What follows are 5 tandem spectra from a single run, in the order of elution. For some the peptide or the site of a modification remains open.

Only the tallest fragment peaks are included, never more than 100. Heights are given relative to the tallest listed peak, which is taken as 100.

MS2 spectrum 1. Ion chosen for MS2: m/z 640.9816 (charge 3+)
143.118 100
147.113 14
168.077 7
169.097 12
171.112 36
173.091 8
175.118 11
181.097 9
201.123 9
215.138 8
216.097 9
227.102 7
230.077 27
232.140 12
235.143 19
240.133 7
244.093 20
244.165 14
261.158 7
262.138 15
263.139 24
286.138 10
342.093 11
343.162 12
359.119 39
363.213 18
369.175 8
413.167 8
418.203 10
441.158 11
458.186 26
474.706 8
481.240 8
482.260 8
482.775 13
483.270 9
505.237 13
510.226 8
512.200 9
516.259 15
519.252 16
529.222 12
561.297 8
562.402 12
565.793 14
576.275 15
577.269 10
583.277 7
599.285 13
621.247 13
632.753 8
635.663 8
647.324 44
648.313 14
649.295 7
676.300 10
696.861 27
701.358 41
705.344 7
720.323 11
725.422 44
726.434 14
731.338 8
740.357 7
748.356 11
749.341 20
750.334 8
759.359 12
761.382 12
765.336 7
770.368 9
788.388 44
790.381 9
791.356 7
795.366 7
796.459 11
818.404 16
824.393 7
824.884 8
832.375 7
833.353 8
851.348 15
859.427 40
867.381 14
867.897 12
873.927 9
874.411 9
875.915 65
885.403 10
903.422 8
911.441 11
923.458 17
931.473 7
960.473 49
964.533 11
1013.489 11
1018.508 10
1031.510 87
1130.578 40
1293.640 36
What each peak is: 147.11 = y1 +K; 262.14 = y2 +D; 701.36 = y6; 788.39 = y7 +S; 859.43 = y8 +A; 960.47 = y9 +T; 1031.51 = y10 +A; 516.26 = y10(2+); 1130.58 = y11 +V; 565.79 = y11(2+); 1293.64 = y12 +Y; 647.32 = y12(2+); 696.86 = y13(2+) +V; 761.38 = y14(2+) +Q[+0.9840]; 818.40 = y15(2+) +N; 875.92 = y16(2+) +D; 171.11 = b2 +AV; 286.14 = b3 +D; 529.22 = b5 +NQ[+0.9840]; 791.36 = b7 +VY; 512.20 = b5-17; 143.12 = a2; 169.10 = int(PA); 173.09 = int(AT); 216.10 = int(NQ[+0.9840]-28); 230.08 = int(DN); 235.14 = int(VY-28); 244.09 = int(NQ[+0.9840]); 263.14 = int(VY); 343.16 = int(NQ[+0.9840]V); 359.12 = int(DNQ[+0.9840]); 458.19 = int(VDNQ[+0.9840])
Sequence: AVDNQ[+0.9840]VYVATASPARDDK [fairly high, 90%]; else AVDN[+0.9840]QVYVATASPARDDK [very low, 5%]
Mods: deamidation on Q5
Precursor error: +0.3 ppm
Intensity explained: 56%
Taxon: Homo sapiens

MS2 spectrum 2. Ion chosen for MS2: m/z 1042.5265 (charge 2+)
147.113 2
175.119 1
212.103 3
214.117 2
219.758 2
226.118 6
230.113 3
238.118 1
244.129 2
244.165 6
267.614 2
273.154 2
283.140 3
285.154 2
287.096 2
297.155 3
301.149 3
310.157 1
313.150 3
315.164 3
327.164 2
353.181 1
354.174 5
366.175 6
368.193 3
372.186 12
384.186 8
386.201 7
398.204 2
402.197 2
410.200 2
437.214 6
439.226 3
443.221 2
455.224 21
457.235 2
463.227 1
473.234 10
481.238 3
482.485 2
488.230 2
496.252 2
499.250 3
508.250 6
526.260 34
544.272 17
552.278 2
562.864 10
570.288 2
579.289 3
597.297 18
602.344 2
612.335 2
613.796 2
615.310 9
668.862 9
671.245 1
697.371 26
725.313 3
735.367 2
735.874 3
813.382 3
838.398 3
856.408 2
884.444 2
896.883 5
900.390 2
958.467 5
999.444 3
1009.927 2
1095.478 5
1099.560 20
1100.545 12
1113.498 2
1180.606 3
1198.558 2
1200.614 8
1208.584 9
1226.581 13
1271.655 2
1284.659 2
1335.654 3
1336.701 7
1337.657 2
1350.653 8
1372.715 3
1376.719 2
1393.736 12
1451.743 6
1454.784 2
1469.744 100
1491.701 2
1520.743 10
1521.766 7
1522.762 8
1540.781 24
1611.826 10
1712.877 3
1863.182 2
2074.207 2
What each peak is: 147.11 = y1 +K; 244.17 = y2 +P; 602.34 = y6; 1099.56 = y11; 1200.61 = y12 +T; 1271.66 = y13 +A; 1469.74 = y15 +PT; 735.37 = y15(2+); 1540.78 = y16 +A; 1611.83 = y17 +A; 1712.88 = y18 +T; 230.11 = b3 +AAS; 301.15 = b4 +A; 372.19 = b5 +A; 473.23 = b6 +T; 544.27 = b7 +A; 615.31 = b8 +A; 884.44 = b11 +PTA; 1451.74 = y15-18; 1522.76 = y16-18; 212.10 = b3-18; 283.14 = b4-18; 354.17 = b5-18; 455.22 = b6-18; 526.26 = b7-18; 597.30 = b8-18; 1335.65 = b16-18; 273.15 = a4; 226.12 = int(AAT-18); 244.13 = int(AAT); 315.16 = int(AATA); 735.87 = y15(2+) 13C
Sequence: AASAATAAPTATPAAQ[+0.9840]ESGTIPK [high, 99%]
Mods: deamidation on Q16
Precursor error: -2.3 ppm
Intensity explained: 56%
Taxon: Homo sapiens

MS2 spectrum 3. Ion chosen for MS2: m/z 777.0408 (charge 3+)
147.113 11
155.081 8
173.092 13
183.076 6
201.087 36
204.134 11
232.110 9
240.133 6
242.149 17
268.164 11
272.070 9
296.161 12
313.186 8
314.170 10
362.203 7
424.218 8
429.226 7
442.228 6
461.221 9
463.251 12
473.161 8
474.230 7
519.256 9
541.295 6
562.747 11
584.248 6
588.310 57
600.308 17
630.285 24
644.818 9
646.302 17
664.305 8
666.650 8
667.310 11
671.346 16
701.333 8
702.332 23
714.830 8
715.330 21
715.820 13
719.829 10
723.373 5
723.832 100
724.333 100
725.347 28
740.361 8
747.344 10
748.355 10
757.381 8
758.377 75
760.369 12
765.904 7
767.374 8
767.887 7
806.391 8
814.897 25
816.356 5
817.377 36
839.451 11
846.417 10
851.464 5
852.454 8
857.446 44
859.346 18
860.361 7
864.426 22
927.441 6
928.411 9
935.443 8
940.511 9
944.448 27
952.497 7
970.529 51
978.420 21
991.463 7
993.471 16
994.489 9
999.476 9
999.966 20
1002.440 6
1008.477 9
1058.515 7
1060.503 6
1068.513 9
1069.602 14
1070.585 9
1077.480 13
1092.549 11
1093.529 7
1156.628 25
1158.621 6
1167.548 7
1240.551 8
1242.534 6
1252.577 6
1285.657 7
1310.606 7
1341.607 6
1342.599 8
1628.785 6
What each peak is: 147.11 = y1 +K; 204.13 = y2 +G; 362.20 = y4 +SA; 463.25 = y5 +T; 600.31 = y6 +H; 671.35 = y7 +A; 758.38 = y8 +S; 857.45 = y9 +V; 429.23 = y9(2+); 970.53 = y10 +L; 1069.60 = y11 +V; 1156.63 = y12 +S; 757.38 = y15(2+) +NNQ[+0.9840]; 1628.79 = y16 +D; 814.90 = y16(2+); 864.43 = y17(2+) +V; 944.45 = y18(2+) +C[+57.0215]; 1008.48 = y19(2+) +Q; 201.09 = b2 +EA; 314.17 = b3 +I; 442.23 = b4 +Q; 701.33 = b6 +C[+57.0215]V; 816.36 = b7 +D; 740.36 = y8-18; 806.39 = y16-17(2+); 935.44 = y18-18(2+); 999.48 = y19-18(2+); 999.97 = y19-17(2+); 183.08 = b2-18; 296.16 = b3-18; 424.22 = b4-18; 584.25 = b5-18; 173.09 = a2; 313.19 = int(AIQ); 473.16 = int(DNNQ[+0.9840])
Sequence: EAIQC[+57.0215]VDNNQ[+0.9840]SVLVSAHTSAGK [low, 40%]; else EAIQC[+57.0215]VDN[+0.9840]NQSVLVSAHTSAGK [very low, 30%]; else EAIQC[+57.0215]VDNN[+0.9840]QSVLVSAHTSAGK [very low, 25%]
Taxon: Homo sapiens

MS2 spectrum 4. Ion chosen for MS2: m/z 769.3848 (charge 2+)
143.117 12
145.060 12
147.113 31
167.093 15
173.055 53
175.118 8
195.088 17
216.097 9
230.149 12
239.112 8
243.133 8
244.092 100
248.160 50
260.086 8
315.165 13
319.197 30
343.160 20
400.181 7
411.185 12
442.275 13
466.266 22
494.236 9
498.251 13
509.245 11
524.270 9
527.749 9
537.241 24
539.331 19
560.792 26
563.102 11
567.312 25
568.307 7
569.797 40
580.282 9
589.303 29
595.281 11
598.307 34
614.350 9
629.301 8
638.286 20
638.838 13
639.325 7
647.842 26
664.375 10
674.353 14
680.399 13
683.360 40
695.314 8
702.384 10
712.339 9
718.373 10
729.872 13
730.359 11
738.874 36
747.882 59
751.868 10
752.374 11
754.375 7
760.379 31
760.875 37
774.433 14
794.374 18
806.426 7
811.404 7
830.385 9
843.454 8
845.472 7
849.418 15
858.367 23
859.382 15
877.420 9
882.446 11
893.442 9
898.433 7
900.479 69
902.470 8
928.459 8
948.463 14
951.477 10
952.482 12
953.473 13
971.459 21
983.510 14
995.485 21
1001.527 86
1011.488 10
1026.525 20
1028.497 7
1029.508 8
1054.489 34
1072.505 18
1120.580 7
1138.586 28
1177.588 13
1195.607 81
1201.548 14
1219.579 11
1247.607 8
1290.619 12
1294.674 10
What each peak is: 147.11 = y1 +K; 248.16 = y2 +T; 319.20 = y3 +A; 466.27 = y4 +F; 567.31 = y5 +T; 680.40 = y6 +L; 843.45 = y7 +Y; 900.48 = y8 +G; 1001.53 = y9 +T; 1138.59 = y10 +H; 569.80 = y10(2+); 1195.61 = y11 +G; 598.31 = y11(2+); 1294.67 = y12 +V; 647.84 = y12(2+); 683.36 = y13(2+) +A; 173.06 = b1 +[+43.0058]-E; 244.09 = b2 +A; 343.16 = b3 +V; 400.18 = b4 +G; 537.24 = b5 +H; 638.29 = b6 +T; 695.31 = b7 +G; 858.37 = b8 +Y; 971.46 = b9 +L; 1072.51 = b10 +T; 1219.58 = b11 +F; 1290.62 = b12 +A; 230.15 = y2-18; 983.51 = y9-18; 1120.58 = y10-18; 560.79 = y10-18(2+); 1177.59 = y11-18; 589.30 = y11-18(2+); 638.84 = y12-18(2+); 639.33 = y12-17(2+); 674.35 = y13-18(2+); 1054.49 = b10-18; 527.75 = b10-18(2+); 145.06 = a1; 216.10 = a2; 315.17 = a3; 509.25 = a5; 760.38 = p-18(2+); 760.88 = p-17(2+); 167.09 = int(GH-28); 195.09 = int(GH); 239.11 = int(HT)
Sequence: [+43.0058]-EAVGHTGYLTFATK [high, 99%]
Mods: carbamylation on the N-terminus
Precursor error: -1.4 ppm
Intensity explained: 66%
Taxon: Homo sapiens

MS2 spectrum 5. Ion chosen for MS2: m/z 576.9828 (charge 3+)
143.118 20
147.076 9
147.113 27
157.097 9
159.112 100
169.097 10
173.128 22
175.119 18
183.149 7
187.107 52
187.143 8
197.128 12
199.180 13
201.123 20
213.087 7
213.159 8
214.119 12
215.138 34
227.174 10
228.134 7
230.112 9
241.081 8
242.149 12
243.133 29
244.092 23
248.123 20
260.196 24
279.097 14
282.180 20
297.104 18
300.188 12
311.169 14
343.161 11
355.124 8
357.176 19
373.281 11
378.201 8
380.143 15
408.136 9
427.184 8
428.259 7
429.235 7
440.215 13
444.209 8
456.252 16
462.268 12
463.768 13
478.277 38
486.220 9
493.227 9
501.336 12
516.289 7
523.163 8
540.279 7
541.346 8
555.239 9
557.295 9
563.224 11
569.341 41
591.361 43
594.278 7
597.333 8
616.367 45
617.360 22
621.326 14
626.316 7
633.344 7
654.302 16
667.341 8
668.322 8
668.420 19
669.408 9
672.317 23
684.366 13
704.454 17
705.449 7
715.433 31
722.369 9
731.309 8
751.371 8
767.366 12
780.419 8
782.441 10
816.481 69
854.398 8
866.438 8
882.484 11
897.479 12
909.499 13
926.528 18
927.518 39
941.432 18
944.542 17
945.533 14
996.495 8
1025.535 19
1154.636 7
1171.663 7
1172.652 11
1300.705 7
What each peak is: 147.11 = y1 +K; 260.20 = y2 +I; 373.28 = y3 +L; 187.14 = y3(2+); 501.34 = y4 +Q; 616.37 = y5 +D; 715.43 = y6 +V; 816.48 = y7 +T; 944.54 = y8 +Q; 1171.66 = y11 +GGI; 1300.71 = y12 +Q[+0.9840]; 187.11 = b2 +SV; 300.19 = b3 +I; 429.24 = b4 +E; 672.32 = b7 +Q[+0.9840]GG; 926.53 = y8-18; 927.52 = y8-17; 463.77 = y8-18(2+); 1154.64 = y11-17; 169.10 = b2-18; 282.18 = b3-18; 654.30 = b7-18; 996.50 = b10-18; 159.11 = a2; 228.13 = int(GGI); 244.09 = int(Q[+0.9840]GG); 343.16 = int(VDQ); 357.18 = int(DQL); 444.21 = int(QTVD)
Sequence: SVIEQ[+0.9840]GGIQTVDQLIK [high, 98%]
Mods: deamidation on Q5
Precursor error: -2.3 ppm
Intensity explained: 41%
Taxon: Homo sapiens

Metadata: Sample: Homo sapiens. Conditions of this sample: strain: NB4; material: cells; medium: RPMI-1640; method: label-free nanoLC-MS/MS, Q Exactive, Top10 HCD. Enzyme: trypsin. Precursors were fragmented using HCD.